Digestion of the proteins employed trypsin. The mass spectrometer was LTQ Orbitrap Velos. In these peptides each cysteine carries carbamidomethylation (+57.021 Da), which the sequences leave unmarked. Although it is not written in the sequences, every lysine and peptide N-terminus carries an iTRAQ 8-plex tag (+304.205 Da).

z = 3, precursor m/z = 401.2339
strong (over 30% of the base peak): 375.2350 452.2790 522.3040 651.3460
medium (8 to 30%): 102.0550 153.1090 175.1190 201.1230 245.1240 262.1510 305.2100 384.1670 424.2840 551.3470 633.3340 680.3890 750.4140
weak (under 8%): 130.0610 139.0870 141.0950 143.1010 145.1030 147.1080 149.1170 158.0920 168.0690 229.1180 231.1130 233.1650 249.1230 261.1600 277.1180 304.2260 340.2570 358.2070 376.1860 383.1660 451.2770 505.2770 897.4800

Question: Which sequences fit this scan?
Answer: FVEFLSR, 99%

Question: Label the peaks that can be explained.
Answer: imm. E at 102.0550, y1-NH3 at 158.0920, y1 at 175.1190, int(LS) at 201.1230, int(VE) at 229.1180, int(FL-CO) at 233.1650, y2-NH3 at 245.1240, int(EF-CO) at 249.1230, int(FL) at 261.1600, y2 at 262.1510, int(EF) at 277.1180, cleaved tag at 305.2100, y3-NH3 at 358.2070, y3 at 375.2350, int(VEF) at 376.1860, a1 at 424.2840, b1 at 452.2790, y4-NH3 at 505.2770, y4 at 522.3040, b2 at 551.3470, y5-H2O at 633.3340, y5 at 651.3460, b3 at 680.3890, y6 at 750.4140

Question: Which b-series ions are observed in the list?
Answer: b1, b2 and b3.

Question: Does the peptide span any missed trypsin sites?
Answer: The peptide contains none.